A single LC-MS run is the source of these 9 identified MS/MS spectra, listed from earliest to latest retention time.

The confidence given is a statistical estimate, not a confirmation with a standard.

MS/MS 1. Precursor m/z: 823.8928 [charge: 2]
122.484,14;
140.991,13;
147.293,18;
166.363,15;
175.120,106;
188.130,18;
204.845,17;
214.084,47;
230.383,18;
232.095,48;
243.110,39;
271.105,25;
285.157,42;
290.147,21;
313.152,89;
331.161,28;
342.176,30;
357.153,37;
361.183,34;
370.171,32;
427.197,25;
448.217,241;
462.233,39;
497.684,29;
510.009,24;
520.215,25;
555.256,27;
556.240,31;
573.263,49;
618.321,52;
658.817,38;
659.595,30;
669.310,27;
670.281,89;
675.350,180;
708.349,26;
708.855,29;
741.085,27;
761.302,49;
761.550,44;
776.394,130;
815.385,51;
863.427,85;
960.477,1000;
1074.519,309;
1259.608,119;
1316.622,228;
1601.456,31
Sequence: SGSVGGQNPSTGGISADR (prob. 99%)
Mass error: +3.3 ppm
Protein match: Mediator of RNA polymerase II transcription subunit 13-like (MED13L, Q71F56)
Neutral mass: 1645.771 Da
Fragment matches: 175.120 (y1), 290.147 (y2), 361.183 (y3), 448.217 (y4), 618.321 (y6), 675.350 (y7), 776.394 (y8), 863.427 (y9), 960.477 (y10), 1074.519 (y11), 1259.608 (y13), 1316.622 (y14), 658.817 (y14++), 708.349 (y15++), 232.095 (b3), 331.161 (b4), 573.263 (b7), 214.084 (b3-H2O), 313.152 (b4-H2O), 370.171 (b5-H2O), 427.197 (b6-H2O), 555.256 (b7-H2O), 556.240 (b7-NH3), 670.281 (b8-NH3), 815.385 (prec-NH3++), 243.110 (internal QN), 357.153 (internal GGQN), 708.855 (y15++ 13C)

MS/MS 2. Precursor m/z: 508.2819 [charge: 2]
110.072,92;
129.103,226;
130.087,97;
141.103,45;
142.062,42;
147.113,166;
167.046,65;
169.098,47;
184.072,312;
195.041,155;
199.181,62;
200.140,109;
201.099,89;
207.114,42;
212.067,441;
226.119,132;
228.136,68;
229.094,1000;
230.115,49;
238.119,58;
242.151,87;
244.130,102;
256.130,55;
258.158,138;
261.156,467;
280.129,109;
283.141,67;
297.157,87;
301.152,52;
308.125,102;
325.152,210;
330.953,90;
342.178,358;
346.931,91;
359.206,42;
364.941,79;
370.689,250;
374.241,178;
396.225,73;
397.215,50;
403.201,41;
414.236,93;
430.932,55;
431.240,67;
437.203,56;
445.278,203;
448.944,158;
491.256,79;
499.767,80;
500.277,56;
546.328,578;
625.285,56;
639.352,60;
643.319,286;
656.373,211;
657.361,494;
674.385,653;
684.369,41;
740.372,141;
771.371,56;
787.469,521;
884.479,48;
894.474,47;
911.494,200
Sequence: NNIQTAINK (prob. 99%)
Mass error: +3.4 ppm
Protein match: Mediator of RNA polymerase II transcription subunit 21 (MED21, Q13503)
Neutral mass: 1014.549 Da
Fragment matches: 147.113 (y1), 261.156 (y2), 374.241 (y3), 445.278 (y4), 546.328 (y5), 674.385 (y6), 787.469 (y7), 229.094 (b2), 342.178 (b3), 129.103 (y1-H2O), 130.087 (y1-NH3), 244.130 (y2-NH3), 656.373 (y6-H2O), 657.361 (y6-NH3), 884.479 (y8-NH3), 212.067 (b2-NH3), 325.152 (b3-NH3), 201.099 (a2), 499.767 (prec-NH3++), 200.140 (internal NI-CO), 228.136 (internal NI), 230.115 (internal QT), 242.151 (internal IQ), 283.141 (internal QTA-H2O), 301.152 (internal QTA), 414.236 (internal IQTA)

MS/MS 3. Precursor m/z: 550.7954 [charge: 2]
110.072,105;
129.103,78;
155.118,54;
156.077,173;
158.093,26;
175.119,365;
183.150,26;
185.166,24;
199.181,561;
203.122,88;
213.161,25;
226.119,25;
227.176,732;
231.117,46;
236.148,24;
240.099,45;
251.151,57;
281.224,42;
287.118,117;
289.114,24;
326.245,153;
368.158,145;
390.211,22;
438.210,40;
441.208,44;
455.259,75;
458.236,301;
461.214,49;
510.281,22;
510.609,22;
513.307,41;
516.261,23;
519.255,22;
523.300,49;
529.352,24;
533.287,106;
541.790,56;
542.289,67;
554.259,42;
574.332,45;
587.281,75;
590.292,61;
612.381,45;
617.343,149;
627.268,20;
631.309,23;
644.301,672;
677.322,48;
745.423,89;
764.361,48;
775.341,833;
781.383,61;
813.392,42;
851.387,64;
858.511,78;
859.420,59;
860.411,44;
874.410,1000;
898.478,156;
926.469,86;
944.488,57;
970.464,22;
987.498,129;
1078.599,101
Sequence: ILVMGEGPER (prob. 99%)
Mass error: +6.1 ppm
Neutral mass: 1099.576 Da
Fragment matches: 175.119 (y1), 458.236 (y4), 587.281 (y5), 644.301 (y6), 775.341 (y7), 874.410 (y8), 987.498 (y9), 227.176 (b2), 326.245 (b3), 926.469 (b9), 158.093 (y1-NH3), 441.208 (y4-NH3), 970.464 (y9-NH3), 199.181 (a2), 898.478 (a9), 541.790 (prec-H2O++), 185.166 (internal LV-CO), 203.122 (internal VM-CO), 213.161 (internal LV), 231.117 (internal VM), 542.289 (prec-H2O++ 13C)

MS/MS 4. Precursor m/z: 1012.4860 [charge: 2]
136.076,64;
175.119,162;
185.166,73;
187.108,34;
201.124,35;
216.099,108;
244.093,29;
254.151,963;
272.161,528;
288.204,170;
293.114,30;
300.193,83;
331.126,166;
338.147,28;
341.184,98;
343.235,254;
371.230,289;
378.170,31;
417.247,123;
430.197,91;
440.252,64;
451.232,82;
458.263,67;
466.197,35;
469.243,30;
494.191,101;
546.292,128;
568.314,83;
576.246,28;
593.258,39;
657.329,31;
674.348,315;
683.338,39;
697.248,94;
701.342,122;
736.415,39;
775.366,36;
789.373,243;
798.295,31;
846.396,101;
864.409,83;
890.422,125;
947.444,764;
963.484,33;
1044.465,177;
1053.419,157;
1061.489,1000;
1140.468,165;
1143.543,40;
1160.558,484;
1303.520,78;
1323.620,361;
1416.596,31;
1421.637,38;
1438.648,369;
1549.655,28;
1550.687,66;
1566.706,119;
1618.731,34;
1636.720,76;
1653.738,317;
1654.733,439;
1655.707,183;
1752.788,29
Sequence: ASLVSQDYVNGTDQEEIR (prob. 99%)
Mass error: +4.0 ppm
Protein match: Mediator of RNA polymerase II transcription subunit 28 (MED28, Q9H204)
Neutral mass: 2022.957 Da
Fragment matches: 175.119 (y1), 288.204 (y2), 417.247 (y3), 546.292 (y4), 674.348 (y5), 789.373 (y6), 890.422 (y7), 947.444 (y8), 1061.489 (y9), 1160.558 (y10), 1323.620 (y11), 1438.648 (y12), 1566.706 (y13), 1653.738 (y14), 272.161 (b3), 371.230 (b4), 458.263 (b5), 701.342 (b7), 864.409 (b8), 963.484 (b9), 1044.465 (y9-NH3), 1636.720 (y14-NH3), 254.151 (b3-H2O), 440.252 (b5-H2O), 568.314 (b6-H2O), 683.338 (b7-H2O), 846.396 (b8-H2O), 343.235 (a4), 187.108 (internal VS), 201.124 (internal SL), 216.099 (internal SQ), 244.093 (internal QD), 300.193 (internal SLV), 331.126 (internal SQD), 378.170 (internal DYV), 430.197 (internal VSQD), 494.191 (internal SQDY), 136.076 (immonium Y), 1654.733 (y14 13C)

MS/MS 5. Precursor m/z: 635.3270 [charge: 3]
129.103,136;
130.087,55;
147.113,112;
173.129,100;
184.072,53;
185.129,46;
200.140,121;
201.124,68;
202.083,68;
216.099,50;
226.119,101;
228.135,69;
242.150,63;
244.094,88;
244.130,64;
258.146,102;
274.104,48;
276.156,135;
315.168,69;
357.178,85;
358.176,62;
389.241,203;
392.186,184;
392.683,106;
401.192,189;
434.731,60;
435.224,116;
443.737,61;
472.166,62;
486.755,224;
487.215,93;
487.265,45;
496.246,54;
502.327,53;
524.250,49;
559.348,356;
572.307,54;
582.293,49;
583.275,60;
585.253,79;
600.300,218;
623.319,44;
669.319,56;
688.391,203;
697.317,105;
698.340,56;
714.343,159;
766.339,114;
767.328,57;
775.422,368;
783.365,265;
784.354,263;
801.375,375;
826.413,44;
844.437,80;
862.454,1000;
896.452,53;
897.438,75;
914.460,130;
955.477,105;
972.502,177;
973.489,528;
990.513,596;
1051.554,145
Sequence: DKNEINSLQSSEGLLEK (prob. 99%)
Mass error: +3.0 ppm
Protein match: Mediator of RNA polymerase II transcription subunit 17 (MED17, Q9NVC6)
Neutral mass: 1902.959 Da
Fragment matches: 147.113 (y1), 276.156 (y2), 389.241 (y3), 502.327 (y4), 559.348 (y5), 688.391 (y6), 775.422 (y7), 862.454 (y8), 990.513 (y9), 244.130 (b2), 358.176 (b3), 487.215 (b4), 600.300 (b5), 714.343 (b6), 801.375 (b7), 401.192 (b7++), 914.460 (b8), 129.103 (y1-H2O), 130.087 (y1-NH3), 258.146 (y2-H2O), 844.437 (y8-H2O), 972.502 (y9-H2O), 973.489 (y9-NH3), 486.755 (y9-H2O++), 226.119 (b2-H2O), 582.293 (b5-H2O), 583.275 (b5-NH3), 697.317 (b6-NH3), 783.365 (b7-H2O), 784.354 (b7-NH3), 392.186 (b7-H2O++), 392.683 (b7-NH3++), 896.452 (b8-H2O), 897.438 (b8-NH3), 572.307 (a5), 173.129 (internal SL-CO), 184.072 (internal NS-H2O), 200.140 (internal IN-CO), 201.124 (internal SL), 202.083 (internal NS), 216.099 (internal QS), 228.135 (internal IN), 242.150 (internal LQ), 244.094 (internal NE), 274.104 (internal SEG), 315.168 (internal INS), 357.178 (internal NEI)

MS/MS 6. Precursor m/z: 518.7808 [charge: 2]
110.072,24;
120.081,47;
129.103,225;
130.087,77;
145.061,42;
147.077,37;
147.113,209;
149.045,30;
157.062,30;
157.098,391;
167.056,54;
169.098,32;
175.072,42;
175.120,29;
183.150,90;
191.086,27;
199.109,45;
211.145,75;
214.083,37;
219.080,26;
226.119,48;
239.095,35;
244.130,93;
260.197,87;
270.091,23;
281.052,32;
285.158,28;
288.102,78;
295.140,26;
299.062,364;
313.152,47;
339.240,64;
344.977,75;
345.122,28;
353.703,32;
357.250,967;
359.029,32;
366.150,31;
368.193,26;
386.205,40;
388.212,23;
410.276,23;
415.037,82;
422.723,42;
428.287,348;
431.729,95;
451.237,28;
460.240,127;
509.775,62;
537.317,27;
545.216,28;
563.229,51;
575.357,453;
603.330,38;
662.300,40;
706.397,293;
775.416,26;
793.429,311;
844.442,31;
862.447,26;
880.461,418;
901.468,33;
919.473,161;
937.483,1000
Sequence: VGSSMFAPLK (prob. 99%)
Mass error: +4.6 ppm
Protein match: Mediator of RNA polymerase II transcription subunit 13-like (MED13L, Q71F56)
Neutral mass: 1035.547 Da
Fragment matches: 147.113 (y1), 260.197 (y2), 357.250 (y3), 428.287 (y4), 575.357 (y5), 706.397 (y6), 353.703 (y6++), 793.429 (y7), 880.461 (y8), 937.483 (y9), 157.098 (b2), 244.130 (b3), 130.087 (y1-NH3), 339.240 (y3-H2O), 410.276 (y4-H2O), 775.416 (y7-H2O), 388.212 (y7-H2O++), 862.447 (y8-H2O), 431.729 (y8-H2O++), 919.473 (y9-H2O), 460.240 (y9-H2O++), 226.119 (b3-H2O), 313.152 (b4-H2O), 662.300 (b7-H2O), 129.103 (a2), 509.775 (prec-H2O++), 145.061 (internal GS), 147.077 (internal SS-CO), 157.062 (internal SS-H2O), 169.098 (internal AP), 175.072 (internal SS), 183.150 (internal PL-CO), 191.086 (internal SM-CO), 211.145 (internal PL), 219.080 (internal SM), 366.150 (internal SMF), 120.081 (immonium F)

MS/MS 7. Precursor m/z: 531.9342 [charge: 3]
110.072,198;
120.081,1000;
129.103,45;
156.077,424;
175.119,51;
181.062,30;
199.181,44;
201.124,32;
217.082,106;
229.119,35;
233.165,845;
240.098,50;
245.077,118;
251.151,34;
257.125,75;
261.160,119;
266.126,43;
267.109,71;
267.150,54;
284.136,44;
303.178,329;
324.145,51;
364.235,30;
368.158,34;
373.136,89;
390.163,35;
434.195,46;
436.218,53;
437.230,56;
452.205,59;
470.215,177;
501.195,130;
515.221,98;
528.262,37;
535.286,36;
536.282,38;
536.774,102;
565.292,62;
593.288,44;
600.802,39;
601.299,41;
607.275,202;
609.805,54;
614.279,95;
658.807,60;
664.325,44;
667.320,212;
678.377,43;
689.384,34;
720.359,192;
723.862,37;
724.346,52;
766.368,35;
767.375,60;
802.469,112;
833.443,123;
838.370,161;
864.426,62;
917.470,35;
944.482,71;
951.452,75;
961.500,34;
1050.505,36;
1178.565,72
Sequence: FIDEQQILHWQH (prob. 99%)
Mass error: +4.5 ppm
Protein match: Mediator of RNA polymerase II transcription subunit 31 (MED31, Q9Y3C7)
Neutral mass: 1592.781 Da
Fragment matches: 156.077 (y1), 284.136 (y2), 470.215 (y3), 607.275 (y4), 720.359 (y5), 833.443 (y6), 961.500 (y7), 609.805 (y9++), 667.320 (y10++), 723.862 (y11++), 261.160 (b2), 266.126 (y2-H2O), 267.109 (y2-NH3), 452.205 (y3-H2O), 944.482 (y7-NH3), 536.774 (y8-NH3++), 600.802 (y9-H2O++), 658.807 (y10-NH3++), 233.165 (a2), 201.124 (internal ID-CO), 217.082 (internal DE-CO), 229.119 (internal ID), 245.077 (internal DE), 251.151 (internal LH), 257.125 (internal QQ), 324.145 (internal HW), 364.235 (internal ILH), 373.136 (internal DEQ), 437.230 (internal LHW), 501.195 (internal DEQQ), 565.292 (internal LHWQ), 110.072 (immonium H), 120.081 (immonium F), 601.299 (y9-H2O++ 13C)

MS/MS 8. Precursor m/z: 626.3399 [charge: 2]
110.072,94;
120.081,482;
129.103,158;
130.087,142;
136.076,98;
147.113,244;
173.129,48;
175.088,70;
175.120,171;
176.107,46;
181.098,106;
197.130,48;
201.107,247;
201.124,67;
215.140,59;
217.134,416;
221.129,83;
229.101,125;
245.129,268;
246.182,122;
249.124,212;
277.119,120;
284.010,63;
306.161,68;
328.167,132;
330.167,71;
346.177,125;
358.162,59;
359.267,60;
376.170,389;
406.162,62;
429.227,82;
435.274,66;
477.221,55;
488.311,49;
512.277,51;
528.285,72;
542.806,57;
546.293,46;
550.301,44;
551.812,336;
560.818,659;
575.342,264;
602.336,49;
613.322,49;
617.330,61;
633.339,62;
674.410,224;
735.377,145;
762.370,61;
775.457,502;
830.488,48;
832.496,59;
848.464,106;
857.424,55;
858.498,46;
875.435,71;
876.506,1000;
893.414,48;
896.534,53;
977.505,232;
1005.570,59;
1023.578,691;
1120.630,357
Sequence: MPFTTVSELVK (prob. 99%)
Mass error: +5.7 ppm
Protein match: Mediator of RNA polymerase II transcription subunit 24 (MED24, O75448)
Neutral mass: 1250.665 Da
Fragment matches: 147.113 (y1), 246.182 (y2), 359.267 (y3), 488.311 (y4), 575.342 (y5), 674.410 (y6), 775.457 (y7), 876.506 (y8), 1023.578 (y9), 1120.630 (y10), 560.818 (y10++), 229.101 (b2), 376.170 (b3), 477.221 (b4), 893.414 (b8), 129.103 (y1-H2O), 130.087 (y1-NH3), 858.498 (y8-H2O), 1005.570 (y9-H2O), 551.812 (y10-H2O++), 358.162 (b3-H2O), 201.107 (a2), 617.330 (prec-H2O++), 173.129 (internal TV-CO), 201.124 (internal TV), 217.134 (internal PF-CO), 221.129 (internal FT-CO), 245.129 (internal PF), 249.124 (internal FT), 328.167 (internal PFT-H2O), 330.167 (internal SEL), 346.177 (internal PFT), 546.293 (internal PFTTV), 120.081 (immonium F)

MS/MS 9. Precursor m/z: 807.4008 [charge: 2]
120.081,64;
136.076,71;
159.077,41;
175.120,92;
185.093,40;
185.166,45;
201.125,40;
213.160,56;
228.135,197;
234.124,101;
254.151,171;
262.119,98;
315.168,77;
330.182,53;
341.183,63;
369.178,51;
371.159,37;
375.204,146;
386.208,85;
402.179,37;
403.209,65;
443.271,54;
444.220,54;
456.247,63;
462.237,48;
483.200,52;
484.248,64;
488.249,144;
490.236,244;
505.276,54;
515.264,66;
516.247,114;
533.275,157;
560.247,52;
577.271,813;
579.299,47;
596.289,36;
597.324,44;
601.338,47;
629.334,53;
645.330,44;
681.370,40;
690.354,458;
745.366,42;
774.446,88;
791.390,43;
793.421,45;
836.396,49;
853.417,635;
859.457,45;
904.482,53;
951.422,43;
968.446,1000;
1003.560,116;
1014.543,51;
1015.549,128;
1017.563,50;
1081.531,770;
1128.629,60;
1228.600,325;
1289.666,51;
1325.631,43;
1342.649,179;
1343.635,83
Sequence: ASLNFLDYISSNNR (prob. 99%)
Mass error: +1.6 ppm
Protein match: Mediator of RNA polymerase II transcription subunit 13-like (MED13L, Q71F56)
Neutral mass: 1612.787 Da
Fragment matches: 175.120 (y1), 403.209 (y3), 490.236 (y4), 577.271 (y5), 690.354 (y6), 853.417 (y7), 968.446 (y8), 1081.531 (y9), 1228.600 (y10), 1342.649 (y11), 159.077 (b2), 386.208 (b4), 533.275 (b5), 1325.631 (b12), 560.247 (y5-NH3), 836.396 (y7-NH3), 951.422 (y8-NH3), 254.151 (b3-H2O), 369.178 (b4-NH3), 515.264 (b5-H2O), 516.247 (b5-NH3), 629.334 (b6-NH3), 505.276 (a5), 201.125 (internal SL), 228.135 (internal LN), 234.124 (internal NF-CO), 262.119 (internal NF), 315.168 (internal SLN), 375.204 (internal LNF), 462.237 (internal SLNF), 120.081 (immonium F), 136.076 (immonium Y)
Looks chimeric with: SPEGLLGVLGHM(ox)LSGK (2+), giving 185.093 (b2), 371.159 (b4), 597.324 (b6), 745.366 (y7), 1014.543 (y10)

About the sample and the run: Source organism: Homo sapiens. How were the ions fragmented? By HCD.